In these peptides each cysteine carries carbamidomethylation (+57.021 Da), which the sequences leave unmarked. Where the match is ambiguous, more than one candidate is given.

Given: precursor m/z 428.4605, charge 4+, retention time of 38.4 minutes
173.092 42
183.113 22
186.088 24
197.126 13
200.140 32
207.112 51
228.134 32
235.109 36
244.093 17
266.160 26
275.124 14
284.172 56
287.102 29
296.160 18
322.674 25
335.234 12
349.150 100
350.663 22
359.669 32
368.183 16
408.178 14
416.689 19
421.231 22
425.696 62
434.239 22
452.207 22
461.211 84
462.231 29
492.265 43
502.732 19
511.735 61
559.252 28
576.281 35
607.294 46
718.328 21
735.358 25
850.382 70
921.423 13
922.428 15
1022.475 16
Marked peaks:
173.092 internal TA
186.088 internal AN
200.140 internal NL-CO
207.112 a2
228.134 internal NL
235.109 b2
244.093 internal DQ
266.160 y2-H2O
275.124 internal HH
284.172 y2
349.150 b3
359.669 y6-NH3 2+
368.183 y6 2+
416.689 y7-H2O 2+
421.231 y3
425.696 y7 2+
434.239 a4
452.207 y8-H2O 2+
461.211 y8 2+
462.231 b4
492.265 y4
502.732 y9-H2O 2+
511.735 y9 2+
559.252 b5-NH3
576.281 b5
607.294 y5
718.328 y6-NH3
735.358 y6
850.382 y7
921.423 y8
922.428 y8 isotope
1022.475 y9
ID: YANLNITADQDAHHK, probability 99%
Chemical formula: C73H111N23O25 | Calculated monoisotopic mass: 1709.8121 Da | Precursor mass error: +0.4 ppm | Intensity explained: 88% | Backbone bonds with an ion: 12 of 14 | Source protein: Cathepsin propeptide inhibitor domain-containing protein (RvY_04039-1, A0A1D1UQY2) | Protein's organism: Ramazzottius varieornatus | Precursor neutral mass: 1709.813 Da

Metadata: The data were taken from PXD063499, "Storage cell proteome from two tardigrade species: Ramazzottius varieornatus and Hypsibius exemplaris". The study covers Ramazzottius varieornatus and Hypsibius exemplaris. The sample: material: storage cells; treatment: starved 48 h. Enzyme: trypsin. Note that the data were acquired on Orbitrap Exploris 480 with HCD fragmentation.